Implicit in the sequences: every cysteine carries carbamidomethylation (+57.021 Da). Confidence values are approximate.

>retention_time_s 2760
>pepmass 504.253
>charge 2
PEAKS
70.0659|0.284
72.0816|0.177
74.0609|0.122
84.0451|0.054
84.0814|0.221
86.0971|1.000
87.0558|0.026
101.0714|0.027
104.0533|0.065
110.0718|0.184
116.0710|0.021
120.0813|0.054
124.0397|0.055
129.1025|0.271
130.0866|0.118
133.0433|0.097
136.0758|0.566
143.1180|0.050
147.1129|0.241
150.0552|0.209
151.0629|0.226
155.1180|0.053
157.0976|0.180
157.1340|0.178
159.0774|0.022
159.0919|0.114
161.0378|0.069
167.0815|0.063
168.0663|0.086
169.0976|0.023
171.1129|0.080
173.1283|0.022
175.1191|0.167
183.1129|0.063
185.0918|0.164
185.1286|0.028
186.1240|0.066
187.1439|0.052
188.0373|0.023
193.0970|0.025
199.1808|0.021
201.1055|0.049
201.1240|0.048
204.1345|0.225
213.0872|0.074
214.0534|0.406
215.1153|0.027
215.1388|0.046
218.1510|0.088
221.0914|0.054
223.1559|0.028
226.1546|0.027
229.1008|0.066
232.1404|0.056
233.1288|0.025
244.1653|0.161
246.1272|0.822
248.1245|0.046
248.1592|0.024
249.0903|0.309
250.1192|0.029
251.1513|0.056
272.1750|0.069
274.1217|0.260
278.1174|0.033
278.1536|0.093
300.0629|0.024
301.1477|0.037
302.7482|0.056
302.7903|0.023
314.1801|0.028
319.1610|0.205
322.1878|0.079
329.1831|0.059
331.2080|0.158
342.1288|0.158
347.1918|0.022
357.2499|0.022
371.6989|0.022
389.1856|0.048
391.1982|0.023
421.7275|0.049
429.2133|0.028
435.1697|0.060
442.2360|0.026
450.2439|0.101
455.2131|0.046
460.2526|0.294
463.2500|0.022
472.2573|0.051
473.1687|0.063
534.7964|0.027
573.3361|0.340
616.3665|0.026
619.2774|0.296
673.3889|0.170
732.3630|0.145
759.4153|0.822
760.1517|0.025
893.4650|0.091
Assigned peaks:
ion	m/z
y1	175.12
y2	232.14
y3	331.21
y4	460.25
y5	573.34
y6	759.42
b2	249.09
b3	435.17
y2-NH3	215.12
y3-NH3	314.18
y6-NH3++	371.70
b2-CH4SO	185.09
a1	74.06
prec-CH4SO++	472.26
internal WIE	429.21
V immonium	72.08
E-H2O immonium	84.05
L/I immonium	86.10
M immonium	104.05
W immonium	159.09
Top hit: TM[+15.9949]WIEVGR, 0.99
Chemical formula: C44H70N12O13S
Backbone bonds with an ion: 6 of 7
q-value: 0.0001
Taxon: Drosophila melanogaster
Order not shown by the fragments: T1-M2

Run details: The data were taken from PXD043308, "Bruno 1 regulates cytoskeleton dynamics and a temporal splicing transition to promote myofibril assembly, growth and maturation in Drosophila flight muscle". The sample was taken from Drosophila melanogaster. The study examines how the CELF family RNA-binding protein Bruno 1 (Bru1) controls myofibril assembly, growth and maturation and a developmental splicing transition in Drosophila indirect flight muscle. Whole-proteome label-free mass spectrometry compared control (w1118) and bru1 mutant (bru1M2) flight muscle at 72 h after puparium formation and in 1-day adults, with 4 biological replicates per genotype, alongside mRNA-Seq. Recorded for this sample: material: flight muscle. Cleaved with trypsin. Acquisition: HCD on Q Exactive HF.